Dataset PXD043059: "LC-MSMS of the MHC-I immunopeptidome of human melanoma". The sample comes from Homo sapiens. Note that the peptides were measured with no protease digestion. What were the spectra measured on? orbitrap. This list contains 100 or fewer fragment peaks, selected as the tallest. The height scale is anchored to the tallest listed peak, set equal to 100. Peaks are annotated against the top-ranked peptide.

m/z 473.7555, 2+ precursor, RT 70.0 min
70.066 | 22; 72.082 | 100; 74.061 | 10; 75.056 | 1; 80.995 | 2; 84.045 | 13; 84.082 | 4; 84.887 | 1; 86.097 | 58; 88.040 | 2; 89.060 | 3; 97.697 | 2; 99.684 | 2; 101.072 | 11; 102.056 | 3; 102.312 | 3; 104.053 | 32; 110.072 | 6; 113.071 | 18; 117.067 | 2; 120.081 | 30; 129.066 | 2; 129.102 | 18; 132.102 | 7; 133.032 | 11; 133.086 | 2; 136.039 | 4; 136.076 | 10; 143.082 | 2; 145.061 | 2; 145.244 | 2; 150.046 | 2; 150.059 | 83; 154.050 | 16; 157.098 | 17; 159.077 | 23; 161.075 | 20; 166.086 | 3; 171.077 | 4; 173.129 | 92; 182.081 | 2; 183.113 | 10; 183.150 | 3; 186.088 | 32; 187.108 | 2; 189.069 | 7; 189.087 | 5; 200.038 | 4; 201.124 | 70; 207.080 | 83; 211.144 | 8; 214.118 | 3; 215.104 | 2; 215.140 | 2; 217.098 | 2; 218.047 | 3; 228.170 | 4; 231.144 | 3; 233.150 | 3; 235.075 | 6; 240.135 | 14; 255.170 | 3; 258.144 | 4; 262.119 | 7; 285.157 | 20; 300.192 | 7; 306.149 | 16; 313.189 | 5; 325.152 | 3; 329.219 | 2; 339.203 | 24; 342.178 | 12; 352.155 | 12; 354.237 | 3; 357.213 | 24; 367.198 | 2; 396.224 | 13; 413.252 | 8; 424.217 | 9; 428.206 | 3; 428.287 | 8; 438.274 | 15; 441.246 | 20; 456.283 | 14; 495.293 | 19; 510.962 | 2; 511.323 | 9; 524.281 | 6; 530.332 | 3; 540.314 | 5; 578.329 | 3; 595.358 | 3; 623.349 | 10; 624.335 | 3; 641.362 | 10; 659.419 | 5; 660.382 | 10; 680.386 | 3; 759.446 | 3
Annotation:
150.059: y1 +M
207.080: y2 +G
306.149: y3 +V
201.124: b2 +TV
300.192: b3 +V
357.213: b4 +G
456.283: b5 +V
641.362: b7 +GQ
189.069: y2-H2O
183.113: b2-H2O
339.203: b4-H2O
438.274: b5-H2O
495.293: b6-H2O
623.349: b7-H2O
624.335: b7-NH3
74.061: a1
173.129: a2
329.219: a4
428.287: a5
129.102: internal-VG-CO
157.098: internal-VG
186.088: internal-GQ
214.118: internal-GVG
285.157: internal-VGQ
313.189: internal-VGVG
342.178: internal-GVGQ
72.082: imm. V
84.045: imm. Q-NH3
101.072: imm. Q
104.053: imm. M
Best hit: TVVGVGQVGM, near certain, 99%
Modifications: none
Calculated mass: 945.4954 Da
Explained intensity: 62%
Protein: L-lactate dehydrogenase B chain (LDHB, P07195)
Position in protein: 25-34
Measured neutral mass: 945.496 Da
Residues the ladder does not order: T1-V2, G6-Q7